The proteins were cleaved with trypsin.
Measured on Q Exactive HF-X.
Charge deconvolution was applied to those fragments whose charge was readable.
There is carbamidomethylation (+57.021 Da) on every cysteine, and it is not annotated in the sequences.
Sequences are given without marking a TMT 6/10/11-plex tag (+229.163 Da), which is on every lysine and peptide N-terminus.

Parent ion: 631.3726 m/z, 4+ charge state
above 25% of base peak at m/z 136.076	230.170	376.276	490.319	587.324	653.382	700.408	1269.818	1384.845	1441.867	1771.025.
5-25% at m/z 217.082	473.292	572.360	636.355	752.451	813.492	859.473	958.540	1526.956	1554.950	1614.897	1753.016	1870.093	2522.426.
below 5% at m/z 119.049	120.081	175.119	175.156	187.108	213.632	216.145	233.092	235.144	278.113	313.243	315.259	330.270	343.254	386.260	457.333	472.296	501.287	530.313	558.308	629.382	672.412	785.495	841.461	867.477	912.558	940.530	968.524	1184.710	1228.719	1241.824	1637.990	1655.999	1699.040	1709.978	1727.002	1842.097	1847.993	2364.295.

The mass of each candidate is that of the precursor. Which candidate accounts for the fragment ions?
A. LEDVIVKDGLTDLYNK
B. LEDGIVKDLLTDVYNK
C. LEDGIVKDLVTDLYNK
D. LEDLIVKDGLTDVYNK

D, i.e. LEDLIVKDGLTDVYNK. The number of matched b and y ions is 7 for A, 14 for B, 8 for C and 20 for D.

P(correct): 99%
Annotated peaks: 1771.025 b12 | 490.319 y2 | 653.382 y3 | 1441.867 b9 | 700.408 b4 | 136.076 imm(Y) | 587.324 b3 | 230.170 whole tag | 1384.845 b8 | 376.276 y1 | 1269.818 b7 | 813.492 b5 | 1554.950 b10 | 1526.956 a10 | 473.292 y2-NH3 | 1753.016 b12-H2O | 752.451 y4 | 217.082 internal TD | 636.355 y3-NH3 | 572.360 internal VKD | 1870.093 b13 | 343.254 b1 | 867.477 y5 | 629.382 internal VKDG | 912.558 b6 | 472.296 b2 | 1655.999 b11 | 530.313 internal KDG | 1241.824 a7 | 1637.990 b11-H2O | 968.524 y6 | 1842.097 a13 | 315.259 a1 | 457.333 internal VK | 785.495 a5 | 1709.978 y11 | 278.113 internal YN | 672.412 a4